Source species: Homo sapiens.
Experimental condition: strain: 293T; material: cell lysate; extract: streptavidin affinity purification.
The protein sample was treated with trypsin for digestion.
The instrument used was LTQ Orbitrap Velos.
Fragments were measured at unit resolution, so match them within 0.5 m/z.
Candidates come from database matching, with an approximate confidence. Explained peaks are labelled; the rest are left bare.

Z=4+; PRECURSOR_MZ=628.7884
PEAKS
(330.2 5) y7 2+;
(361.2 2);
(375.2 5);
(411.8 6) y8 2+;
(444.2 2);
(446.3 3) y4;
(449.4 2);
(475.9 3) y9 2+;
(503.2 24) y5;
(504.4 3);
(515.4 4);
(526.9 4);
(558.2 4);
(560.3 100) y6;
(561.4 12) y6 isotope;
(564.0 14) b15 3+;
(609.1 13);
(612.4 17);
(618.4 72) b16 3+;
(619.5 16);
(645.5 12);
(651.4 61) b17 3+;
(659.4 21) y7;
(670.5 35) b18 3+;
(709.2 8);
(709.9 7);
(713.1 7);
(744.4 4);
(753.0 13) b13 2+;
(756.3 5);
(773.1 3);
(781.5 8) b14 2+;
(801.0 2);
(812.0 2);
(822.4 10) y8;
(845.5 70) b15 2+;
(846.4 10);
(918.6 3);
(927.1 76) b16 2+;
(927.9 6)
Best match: NNYRN[Deamidated]AHSATTWSGQYVGGAEAR isolated at M+1 - likely, 75% or something else - long shot, 25%
Measured neutral mass: 2511.124 Da (M+1 peak)